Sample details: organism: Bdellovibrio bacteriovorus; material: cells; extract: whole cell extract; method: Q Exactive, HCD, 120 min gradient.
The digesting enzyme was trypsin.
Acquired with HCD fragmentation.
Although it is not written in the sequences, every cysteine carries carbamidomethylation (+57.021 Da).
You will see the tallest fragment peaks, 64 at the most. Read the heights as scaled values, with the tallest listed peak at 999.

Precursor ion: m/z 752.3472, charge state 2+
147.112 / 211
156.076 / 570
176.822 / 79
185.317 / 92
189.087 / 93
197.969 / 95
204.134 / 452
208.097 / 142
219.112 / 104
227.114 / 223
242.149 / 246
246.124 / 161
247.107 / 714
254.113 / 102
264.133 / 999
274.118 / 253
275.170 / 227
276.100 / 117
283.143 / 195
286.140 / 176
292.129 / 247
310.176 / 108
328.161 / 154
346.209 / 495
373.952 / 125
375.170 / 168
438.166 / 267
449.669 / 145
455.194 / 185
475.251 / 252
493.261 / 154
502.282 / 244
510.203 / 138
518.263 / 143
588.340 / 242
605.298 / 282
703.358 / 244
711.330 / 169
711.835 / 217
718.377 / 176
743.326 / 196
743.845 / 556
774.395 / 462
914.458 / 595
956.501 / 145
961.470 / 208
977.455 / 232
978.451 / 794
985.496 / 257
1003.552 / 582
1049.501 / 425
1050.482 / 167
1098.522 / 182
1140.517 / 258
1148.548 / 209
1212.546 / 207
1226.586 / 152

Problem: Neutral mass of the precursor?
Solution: Mass (neutral) 1502.680 Da, computed as (m/z − 1.00728) × 2.

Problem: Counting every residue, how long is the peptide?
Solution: Number of residues: 14.

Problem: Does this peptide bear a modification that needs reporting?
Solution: Yes, it is modified: oxidation on M6.

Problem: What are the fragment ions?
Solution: y_1 +K (147.11), y_2 +G (204.13), y_3 +A (275.17), y_4 +A (346.21), y_5 +E (475.25), y_6 +L (588.34), y_7 +D (703.36), y_8 +A (774.40), y_10 +GM[Oxidation] (978.45), y_11 +A (1049.50), y_12 +Y (1212.55), b_2 +QY (292.13), b_3 +Y (455.19), y_10-64 (914.46), y_11-64 (985.50), b_2-18 (274.12), b_3-17 (438.17), a_2 (264.13), p-18^2+ (743.33), internal AGM[Oxidation] (276.10)

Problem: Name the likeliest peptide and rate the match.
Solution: QYYAGM[Oxidation]ADLEAAGK (prob. 90%)

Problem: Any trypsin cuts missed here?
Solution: Zero.

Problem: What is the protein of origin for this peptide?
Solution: Lipopolysaccharide biosynthesis protein (rffA, Q6MLY2, Bdellovibrio bacteriovorus), residues 263 to 276.

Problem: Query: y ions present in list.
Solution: y1, y2, y3, y4, y5, y6, y7, y8, y10, y11 and y12.

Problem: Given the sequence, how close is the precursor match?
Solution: Calculated m/z: 752.3428; error: +5.8 ppm.